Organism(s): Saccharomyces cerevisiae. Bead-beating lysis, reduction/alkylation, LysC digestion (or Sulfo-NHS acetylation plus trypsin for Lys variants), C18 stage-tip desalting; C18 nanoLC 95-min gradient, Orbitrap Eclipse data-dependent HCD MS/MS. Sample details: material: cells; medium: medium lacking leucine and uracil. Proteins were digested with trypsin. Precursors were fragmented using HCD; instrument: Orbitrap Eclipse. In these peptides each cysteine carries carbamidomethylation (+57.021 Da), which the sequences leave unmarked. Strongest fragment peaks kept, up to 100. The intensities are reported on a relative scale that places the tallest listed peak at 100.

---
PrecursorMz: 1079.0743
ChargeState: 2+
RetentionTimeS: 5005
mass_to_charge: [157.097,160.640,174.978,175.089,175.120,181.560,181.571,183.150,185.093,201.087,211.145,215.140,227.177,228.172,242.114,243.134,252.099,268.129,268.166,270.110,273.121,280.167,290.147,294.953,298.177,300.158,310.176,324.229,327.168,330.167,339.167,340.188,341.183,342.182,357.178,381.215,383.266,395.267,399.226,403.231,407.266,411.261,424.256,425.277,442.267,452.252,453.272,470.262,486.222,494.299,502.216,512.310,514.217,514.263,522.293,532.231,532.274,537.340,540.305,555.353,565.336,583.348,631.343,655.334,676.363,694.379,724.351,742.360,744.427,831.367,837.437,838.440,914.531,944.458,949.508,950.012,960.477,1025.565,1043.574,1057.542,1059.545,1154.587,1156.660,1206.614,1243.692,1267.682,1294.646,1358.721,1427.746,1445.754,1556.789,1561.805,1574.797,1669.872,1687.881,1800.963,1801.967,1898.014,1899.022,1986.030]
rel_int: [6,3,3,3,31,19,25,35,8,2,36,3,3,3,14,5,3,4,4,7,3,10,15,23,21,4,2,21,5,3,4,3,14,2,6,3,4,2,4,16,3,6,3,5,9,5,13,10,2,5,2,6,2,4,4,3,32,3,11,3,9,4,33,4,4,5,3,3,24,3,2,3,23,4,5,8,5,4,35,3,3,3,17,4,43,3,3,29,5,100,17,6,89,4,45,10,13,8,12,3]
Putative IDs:
- ATSPLLESDSIEK[+42.0106]IVEIDR, probability 99%
Elemental formula: C93H157N23O35 | Precursor mass error: +5.9 ppm | Matched intensity: 80% | From protein: Proteasome subunit alpha type-5 (PUP2, P32379) | Neutral mass: 2156.134 Da
Identified fragments: y1+ = 175.12; y2+ = 290.15; y3+ = 403.23; y4+ = 532.27; y5+ = 631.34; y6+ = 744.43; y7+ = 914.53; y8+ = 1043.57; y9+ = 1156.66; y10+ = 1243.69; y11+ = 1358.72; y12+ = 1445.75; y13+ = 1574.80; y14+ = 1687.88; y15+ = 1800.96; y16+ = 1898.01; y16++ = 949.51; b4+ = 357.18; b5+ = 470.26; b6+ = 583.35; y2-NH3+ = 273.12; y4-H2O+ = 514.26; y8-H2O+ = 1025.57; y12-H2O+ = 1427.75; y13-H2O+ = 1556.79; y14-H2O+ = 1669.87; b3-H2O+ = 242.11; b4-H2O+ = 339.17; b5-H2O+ = 452.25; b6-H2O+ = 565.34; b7-H2O+ = 694.38; a5+ = 442.27; a6+ = 555.35; int. SP-CO = 157.10; int. PL-CO = 183.15; int. SP = 185.09; int. PL = 211.15; int. LE-CO = 215.14; int. LL = 227.18; int. LE = 243.13; int. SPL-H2O = 280.17; int. SPL = 298.18; int. EK[+42.0106] = 300.16; int. PLL = 324.23; int. LES = 330.17; int. K[+42.0106]IV = 383.27; int. TSPL = 399.23; int. SPLL = 411.26; int. PLLE = 453.27; int. EK[+42.0106]IV = 512.31; int. PLLES = 540.31; int. PLLESD = 655.33; y16++ M+1 = 950.01; y15+ M+1 = 1801.97; y16+ M+1 = 1899.02